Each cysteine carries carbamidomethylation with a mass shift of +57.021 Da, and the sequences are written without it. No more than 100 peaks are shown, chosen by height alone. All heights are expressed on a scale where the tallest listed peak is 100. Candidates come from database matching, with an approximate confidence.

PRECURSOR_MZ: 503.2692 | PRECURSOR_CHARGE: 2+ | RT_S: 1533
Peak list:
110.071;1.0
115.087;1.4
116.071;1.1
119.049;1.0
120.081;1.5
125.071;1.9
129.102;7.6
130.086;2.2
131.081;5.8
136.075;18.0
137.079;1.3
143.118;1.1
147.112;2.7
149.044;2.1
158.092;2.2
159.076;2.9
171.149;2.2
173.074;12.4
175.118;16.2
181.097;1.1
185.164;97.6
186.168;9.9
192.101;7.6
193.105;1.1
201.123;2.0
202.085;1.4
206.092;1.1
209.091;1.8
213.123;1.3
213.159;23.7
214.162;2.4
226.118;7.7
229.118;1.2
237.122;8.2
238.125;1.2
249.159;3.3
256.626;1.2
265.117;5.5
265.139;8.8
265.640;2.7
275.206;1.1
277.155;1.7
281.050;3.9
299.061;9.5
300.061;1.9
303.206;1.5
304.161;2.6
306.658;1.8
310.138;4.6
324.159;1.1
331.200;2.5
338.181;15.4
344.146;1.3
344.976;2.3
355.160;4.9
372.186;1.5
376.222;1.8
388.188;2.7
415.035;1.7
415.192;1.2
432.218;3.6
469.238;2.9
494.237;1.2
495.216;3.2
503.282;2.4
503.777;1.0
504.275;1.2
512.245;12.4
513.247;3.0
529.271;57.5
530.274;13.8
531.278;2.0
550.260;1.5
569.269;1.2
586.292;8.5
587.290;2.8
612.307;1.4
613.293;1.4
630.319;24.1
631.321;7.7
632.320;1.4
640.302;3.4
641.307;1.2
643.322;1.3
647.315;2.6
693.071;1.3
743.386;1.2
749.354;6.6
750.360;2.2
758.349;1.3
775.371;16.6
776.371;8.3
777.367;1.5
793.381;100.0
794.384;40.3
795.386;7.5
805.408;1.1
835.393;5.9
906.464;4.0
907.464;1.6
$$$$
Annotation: y6 (793.381); a2 (185.164); y4 (529.271); y6 13C (794.384); y5 (630.319); b2 (213.159); imm. Y (136.075); y6-18 (775.371); y1 (175.118); y4 13C (530.274); y4-17 (512.245); a2 13C (186.168); y4^2 (265.139); y6-18 13C (776.371); internal-YT-28 (237.122); y5 13C (631.321); internal-PQ (226.118); y6 13C2 (795.386); internal-YT (265.117); internal-PQE (355.160); y7 (906.464); y3 (432.218); internal-IY-28 (249.159); y4-17 13C (513.247); y4^2 13C (265.640); y6-18^2 (388.188); y2 (304.161); b2 13C (214.162); y1-17 (158.092); y4 13C2 (531.278); b3 (376.222); y5-18^2 (306.658); internal-IY (277.155); y7 13C (907.464); y6-18 13C2 (777.367); y5-18 (612.307); y5-17 (613.293); y5 13C2 (632.320); imm. Y 13C (137.079); internal-YT-28 13C (238.125); y3-17 (415.192); y4-17^2 (256.626)
Putative peptide: VIYTPQER
Est. probability: 0.99
Close rivals: n/a
Mods: none
Chemical formula: C45H72N12O14
Precursor mass error: -5.2 ppm
Share of listed intensity explained: 76%
Protein match: Transketolase-like protein 1 (TKTL1, P51854)
Position in protein: 453-460
Organism: Homo sapiens
Measured neutral mass: 1004.524 Da

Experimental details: Species of origin: Homo sapiens. Fragmentation was carried out by HCD.